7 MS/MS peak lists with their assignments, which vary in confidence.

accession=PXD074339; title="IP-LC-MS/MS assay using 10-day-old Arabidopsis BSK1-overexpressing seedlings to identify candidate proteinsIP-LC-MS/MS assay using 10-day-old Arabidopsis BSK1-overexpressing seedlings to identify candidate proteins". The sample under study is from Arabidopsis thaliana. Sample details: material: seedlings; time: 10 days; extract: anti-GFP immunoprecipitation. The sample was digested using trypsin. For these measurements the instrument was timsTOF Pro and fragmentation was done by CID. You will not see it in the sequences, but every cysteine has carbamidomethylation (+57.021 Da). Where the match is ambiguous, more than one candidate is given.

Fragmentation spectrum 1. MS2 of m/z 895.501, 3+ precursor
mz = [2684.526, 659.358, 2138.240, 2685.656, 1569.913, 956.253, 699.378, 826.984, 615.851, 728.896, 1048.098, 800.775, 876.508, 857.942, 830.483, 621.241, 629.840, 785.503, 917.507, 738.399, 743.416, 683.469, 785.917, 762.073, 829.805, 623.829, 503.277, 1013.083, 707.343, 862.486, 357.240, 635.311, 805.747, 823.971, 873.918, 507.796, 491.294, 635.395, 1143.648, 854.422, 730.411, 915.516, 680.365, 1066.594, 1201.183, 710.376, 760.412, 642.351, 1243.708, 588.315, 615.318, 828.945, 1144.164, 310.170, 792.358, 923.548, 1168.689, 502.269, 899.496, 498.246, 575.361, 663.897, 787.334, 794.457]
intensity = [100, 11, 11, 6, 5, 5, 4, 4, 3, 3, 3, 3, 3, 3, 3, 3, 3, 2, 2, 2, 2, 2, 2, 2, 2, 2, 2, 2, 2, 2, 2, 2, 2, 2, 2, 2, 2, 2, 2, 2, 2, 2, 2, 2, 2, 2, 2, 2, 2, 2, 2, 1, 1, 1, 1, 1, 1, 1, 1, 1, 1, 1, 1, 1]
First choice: VVSNFIAQALRGEALTVQKPGTQTR
Confidence: 90%
Modified residues: none
Explained intensity: 55%
Order not fixed by the main ion series: S3-F5, A7-R11, G12-L15, Q18-K19, P20-R25
Ions assigned: 2684.526 -> p, 659.358 -> y6, 2138.240 -> y20, 1569.913 -> b15, 876.508 -> b17-H2O^2+, 743.416 -> y14^2+, 1013.083 -> y19^2+, 862.486 -> y24^3+, 507.796 -> y9^2+, 915.516 -> y8, 1243.708 -> y23^2+

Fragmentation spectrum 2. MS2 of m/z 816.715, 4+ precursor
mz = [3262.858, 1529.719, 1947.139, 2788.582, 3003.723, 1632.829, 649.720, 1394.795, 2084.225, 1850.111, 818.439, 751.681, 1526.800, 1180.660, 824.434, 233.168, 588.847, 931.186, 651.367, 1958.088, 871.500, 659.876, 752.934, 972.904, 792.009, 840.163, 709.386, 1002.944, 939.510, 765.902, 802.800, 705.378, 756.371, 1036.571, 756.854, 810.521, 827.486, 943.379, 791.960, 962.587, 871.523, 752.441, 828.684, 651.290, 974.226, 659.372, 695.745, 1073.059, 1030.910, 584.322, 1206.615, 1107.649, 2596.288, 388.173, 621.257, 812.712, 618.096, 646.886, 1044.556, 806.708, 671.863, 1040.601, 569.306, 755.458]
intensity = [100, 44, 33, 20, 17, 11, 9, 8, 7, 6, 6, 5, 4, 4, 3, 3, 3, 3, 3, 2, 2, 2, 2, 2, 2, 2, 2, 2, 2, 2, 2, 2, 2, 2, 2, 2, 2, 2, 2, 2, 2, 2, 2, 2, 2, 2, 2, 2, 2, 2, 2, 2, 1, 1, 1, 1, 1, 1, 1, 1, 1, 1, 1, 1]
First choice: FISKPNEVHKHPPAVYLLPPAREQLNLR
Confidence: 60%
Ions assigned: 1947.139 -> y17, 2788.582 -> y24, 3003.723 -> y26, 649.720 -> y17^3+, 1394.795 -> y24^2+, 2084.225 -> y18, 1850.111 -> y16, 751.681 -> y26^4+, 1180.660 -> b10, 233.168 -> a2, 1958.088 -> b17, 659.876 -> b11^2+ iso1, 972.904 -> y25^3+, 705.378 -> internal PNEVHK, 791.960 -> y13^2+, 659.372 -> b11^2+

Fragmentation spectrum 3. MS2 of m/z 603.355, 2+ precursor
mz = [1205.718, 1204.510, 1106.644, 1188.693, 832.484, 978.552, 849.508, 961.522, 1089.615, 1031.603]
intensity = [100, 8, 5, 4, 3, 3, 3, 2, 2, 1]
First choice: VKEYELLRR
Confidence: 90%
Modified residues: none
Explained intensity: 14%
Order not fixed by the main ion series: Y4-R8
Ions assigned: 1106.644 -> y8, 832.484 -> y6-NH3, 978.552 -> y7, 849.508 -> y6, 961.522 -> y7-NH3, 1089.615 -> y8-NH3, 1031.603 -> b8

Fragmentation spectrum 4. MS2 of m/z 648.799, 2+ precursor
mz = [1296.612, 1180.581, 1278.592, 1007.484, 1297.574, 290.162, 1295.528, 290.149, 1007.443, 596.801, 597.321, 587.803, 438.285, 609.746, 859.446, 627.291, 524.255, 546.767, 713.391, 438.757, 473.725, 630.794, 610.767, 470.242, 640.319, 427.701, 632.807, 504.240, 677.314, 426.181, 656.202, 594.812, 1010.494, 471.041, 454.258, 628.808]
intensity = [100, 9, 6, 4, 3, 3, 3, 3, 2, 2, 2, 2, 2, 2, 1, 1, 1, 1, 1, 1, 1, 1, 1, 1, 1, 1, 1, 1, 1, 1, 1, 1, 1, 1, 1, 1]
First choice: DGGGRFSSKDDR
Confidence: 90%
Modified residues: none
Explained intensity: 6%
Order not fixed by the main ion series: D1-G4, F6-D10, D11-R12
Ions assigned: 290.149 -> y2, 1007.443 -> b10, 427.701 -> y7^2+, 504.240 -> b10^2+, 426.181 -> b5-NH3, 1010.494 -> y8

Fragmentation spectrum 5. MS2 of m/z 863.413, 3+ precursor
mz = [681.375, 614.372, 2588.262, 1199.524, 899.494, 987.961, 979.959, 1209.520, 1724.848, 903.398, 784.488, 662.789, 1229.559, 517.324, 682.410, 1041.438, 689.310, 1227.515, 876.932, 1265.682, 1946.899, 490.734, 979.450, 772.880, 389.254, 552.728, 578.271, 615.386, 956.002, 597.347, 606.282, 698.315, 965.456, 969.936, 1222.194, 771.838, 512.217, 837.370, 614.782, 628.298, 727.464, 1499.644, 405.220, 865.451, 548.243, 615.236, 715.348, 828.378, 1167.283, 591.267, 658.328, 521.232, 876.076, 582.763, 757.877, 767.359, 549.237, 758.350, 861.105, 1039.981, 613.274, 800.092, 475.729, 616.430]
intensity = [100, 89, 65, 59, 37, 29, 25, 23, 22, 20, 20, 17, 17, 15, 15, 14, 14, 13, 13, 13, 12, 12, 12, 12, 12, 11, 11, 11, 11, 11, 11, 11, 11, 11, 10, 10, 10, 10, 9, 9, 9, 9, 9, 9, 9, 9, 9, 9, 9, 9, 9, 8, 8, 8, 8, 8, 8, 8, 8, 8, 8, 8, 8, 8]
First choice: STTKFDSGCGWPAFFDGLPGAITR
Confidence: 90%
Modified residues: only the fixed ones
Explained intensity: 51%
Order not fixed by the main ion series: S1-S7, G8-G10, P19-A21, I22-R24
Ions assigned: 681.375 -> y13^2+, 614.372 -> y6, 1199.524 -> a11, 899.494 -> y9, 987.961 -> b18^2+, 979.959 -> b18-NH3^2+ iso1, 1209.520 -> b11-H2O, 784.488 -> y8, 662.789 -> b12^2+, 1041.438 -> b10, 689.310 -> b13-H2O^2+, 1227.515 -> b11, 979.450 -> b18-NH3^2+, 389.254 -> y3, 597.347 -> y6-NH3, 698.315 -> b13^2+, 771.838 -> b14^2+, 512.217 -> b10-H2O^2+, 727.464 -> y7, 521.232 -> b10^2+, 767.359 -> b7

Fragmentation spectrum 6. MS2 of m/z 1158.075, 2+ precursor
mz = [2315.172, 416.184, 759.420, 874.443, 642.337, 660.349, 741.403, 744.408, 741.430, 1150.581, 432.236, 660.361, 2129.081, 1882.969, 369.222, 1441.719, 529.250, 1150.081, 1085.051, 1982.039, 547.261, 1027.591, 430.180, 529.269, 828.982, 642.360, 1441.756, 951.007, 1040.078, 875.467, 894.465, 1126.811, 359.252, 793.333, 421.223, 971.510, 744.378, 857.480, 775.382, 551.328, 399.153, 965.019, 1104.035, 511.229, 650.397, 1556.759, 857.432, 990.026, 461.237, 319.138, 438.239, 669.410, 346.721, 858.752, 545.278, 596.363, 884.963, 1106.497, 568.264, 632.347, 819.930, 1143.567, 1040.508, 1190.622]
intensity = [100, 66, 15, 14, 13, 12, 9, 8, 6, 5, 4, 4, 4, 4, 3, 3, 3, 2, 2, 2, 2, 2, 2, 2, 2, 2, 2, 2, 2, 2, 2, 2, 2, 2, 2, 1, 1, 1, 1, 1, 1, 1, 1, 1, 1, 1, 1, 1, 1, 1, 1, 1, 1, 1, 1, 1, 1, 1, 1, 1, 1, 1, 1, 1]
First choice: VSCLSIVDPGDSDIIKSIPGDQ
Confidence: 65%
Could also be: VSCLSIVDPGDSDIIKSLPGDQ, 25%
Ions assigned (best match): 2315.172 -> p, 416.184 -> y4, 759.420 -> b7, 874.443 -> b8, 642.337 -> b6-H2O, 660.349 -> b6, 741.403 -> b7-H2O, 744.408 -> y7, 2129.081 -> y20, 1882.969 -> b18-NH3, 1441.719 -> y14, 529.250 -> b5-H2O, 1085.051 -> b21^2+, 547.261 -> b5, 529.269 -> y5, 971.510 -> b9, 857.480 -> y8, 399.153 -> y4-NH3, 1556.759 -> y15, 990.026 -> b19-H2O^2+, 884.963 -> y17^2+, 632.347 -> a6, 1143.567 -> b11

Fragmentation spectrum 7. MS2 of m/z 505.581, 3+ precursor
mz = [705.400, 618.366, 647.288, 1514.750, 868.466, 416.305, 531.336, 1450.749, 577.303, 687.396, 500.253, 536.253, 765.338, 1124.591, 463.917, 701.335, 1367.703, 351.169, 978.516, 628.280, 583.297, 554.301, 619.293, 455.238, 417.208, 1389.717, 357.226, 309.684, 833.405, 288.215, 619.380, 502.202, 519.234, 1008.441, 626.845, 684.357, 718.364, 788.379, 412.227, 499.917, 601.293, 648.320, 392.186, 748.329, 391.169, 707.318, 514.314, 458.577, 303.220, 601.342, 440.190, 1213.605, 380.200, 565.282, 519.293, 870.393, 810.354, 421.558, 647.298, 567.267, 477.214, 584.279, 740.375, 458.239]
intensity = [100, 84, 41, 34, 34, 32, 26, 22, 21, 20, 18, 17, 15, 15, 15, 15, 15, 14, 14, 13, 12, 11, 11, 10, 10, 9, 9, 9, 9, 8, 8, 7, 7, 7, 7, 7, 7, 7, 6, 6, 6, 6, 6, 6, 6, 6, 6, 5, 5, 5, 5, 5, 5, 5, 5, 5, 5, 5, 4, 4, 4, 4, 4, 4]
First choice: M[Oxidation]DKAGQYSSDLRK
Confidence: 99%
Modified residues: oxidation on M1
Explained intensity: 59%
Order not fixed by the main ion series: A4-G5, R12-K13
Ions assigned: 705.400 -> y6, 618.366 -> y5, 647.288 -> b6, 1514.750 -> p, 868.466 -> y7, 416.305 -> y3, 531.336 -> y4, 687.396 -> y6-H2O, 1124.591 -> y10, 1367.703 -> y12, 978.516 -> y8-H2O, 619.293 -> a6, 309.684 -> y5^2+, 502.202 -> b5-NH3, 519.234 -> b5, 626.845 -> y11^2+, 684.357 -> y12^2+, 499.917 -> p-NH3^3+, 391.169 -> b3, 514.314 -> y4-NH3, 303.220 -> y2, 601.342 -> y5-NH3, 440.190 -> b8-H2O^2+, 810.354 -> b7